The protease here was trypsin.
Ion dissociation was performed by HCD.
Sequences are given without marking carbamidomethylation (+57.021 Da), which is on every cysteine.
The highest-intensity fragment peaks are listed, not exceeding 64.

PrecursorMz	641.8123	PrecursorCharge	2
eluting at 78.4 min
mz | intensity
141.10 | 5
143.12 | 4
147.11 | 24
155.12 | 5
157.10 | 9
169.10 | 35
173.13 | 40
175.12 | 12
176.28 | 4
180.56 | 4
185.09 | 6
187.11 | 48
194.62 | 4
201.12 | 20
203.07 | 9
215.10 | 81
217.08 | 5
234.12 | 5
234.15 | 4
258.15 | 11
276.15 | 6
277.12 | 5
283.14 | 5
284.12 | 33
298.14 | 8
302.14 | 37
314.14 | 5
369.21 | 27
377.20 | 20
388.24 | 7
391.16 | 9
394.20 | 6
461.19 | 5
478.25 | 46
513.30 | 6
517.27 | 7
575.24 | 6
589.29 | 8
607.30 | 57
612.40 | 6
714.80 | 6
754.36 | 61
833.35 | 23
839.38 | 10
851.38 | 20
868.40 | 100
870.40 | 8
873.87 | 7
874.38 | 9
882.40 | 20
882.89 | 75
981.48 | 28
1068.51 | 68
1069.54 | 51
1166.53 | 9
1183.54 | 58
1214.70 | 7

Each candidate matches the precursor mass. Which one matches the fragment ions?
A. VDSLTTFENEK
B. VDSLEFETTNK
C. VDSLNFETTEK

C (VDSLNFETTEK). Matched b and y fragment ions: 8 for A, 7 for B and 12 for C.

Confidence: very strong
Peaks accounted for:
m/z 147.11: y1
m/z 173.13: internal SL-CO
m/z 187.11: a2
m/z 201.12: internal SL
m/z 203.07: internal DS
m/z 215.10: b2
m/z 258.15: y2-H2O
m/z 276.15: y2
m/z 277.12: internal FE
m/z 284.12: b3-H2O
m/z 302.14: b3
m/z 377.20: y3
m/z 461.19: internal ETTE
m/z 478.25: y4
m/z 589.29: y5-H2O
m/z 607.30: y5
m/z 754.36: y6
m/z 851.38: y7-NH3
m/z 868.40: y7
m/z 981.48: y8
m/z 1068.51: y9
m/z 1166.53: y10-NH3
m/z 1183.54: y10